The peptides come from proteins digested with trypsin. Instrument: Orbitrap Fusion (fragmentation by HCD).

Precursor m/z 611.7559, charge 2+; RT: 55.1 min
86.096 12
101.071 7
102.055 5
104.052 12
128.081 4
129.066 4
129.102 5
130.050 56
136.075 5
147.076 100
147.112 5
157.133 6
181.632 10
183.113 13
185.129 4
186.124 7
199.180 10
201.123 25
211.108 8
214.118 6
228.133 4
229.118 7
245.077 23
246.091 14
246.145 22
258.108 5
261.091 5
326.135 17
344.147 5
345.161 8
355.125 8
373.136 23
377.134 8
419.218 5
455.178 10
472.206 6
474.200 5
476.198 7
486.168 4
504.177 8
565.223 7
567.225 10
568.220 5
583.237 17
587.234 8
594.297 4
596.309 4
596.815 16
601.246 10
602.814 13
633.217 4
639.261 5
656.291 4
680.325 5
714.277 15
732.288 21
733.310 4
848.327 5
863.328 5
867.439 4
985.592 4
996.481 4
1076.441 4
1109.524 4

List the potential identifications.
1. EVDEQMMNVQ	0.99

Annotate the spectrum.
{"Q immonium": 101.071, "a1+": 102.055, "M immonium": 104.052, "y1-H2O+": 129.066, "y1-NH3+": 130.050, "y1+": 147.076, "int(NV-CO)": 186.124, "a2+": 201.123, "b2-H2O+": 211.108, "int(NV)": 214.118, "y2-H2O+": 228.133, "b2+": 229.118, "int(DE)": 245.077, "int(MN)": 246.091, "y2+": 246.145, "int(EQ)": 258.108, "b3-H2O+": 326.135, "b3+": 344.147, "int(MNV)": 345.161, "int(DEQ-H2O)": 355.125, "int(DEQ)": 373.136, "int(MMN)": 377.134, "b4-H2O+": 455.178, "int(VDEQ)": 472.206, "y4-NH3+": 474.200, "int(MMNV)": 476.198, "int(DEQM)": 504.177, "b5-H2O+": 583.237, "b5+": 601.246, "b6-H2O+": 714.277, "b6+": 732.288, "y6-NH3+": 733.310, "b7+": 863.328, "b9+": 1076.441}

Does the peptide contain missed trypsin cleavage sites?
No missed sites.

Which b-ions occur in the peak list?
b2, b3, b5, b6, b7 and b9.

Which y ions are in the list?
y1 and y2.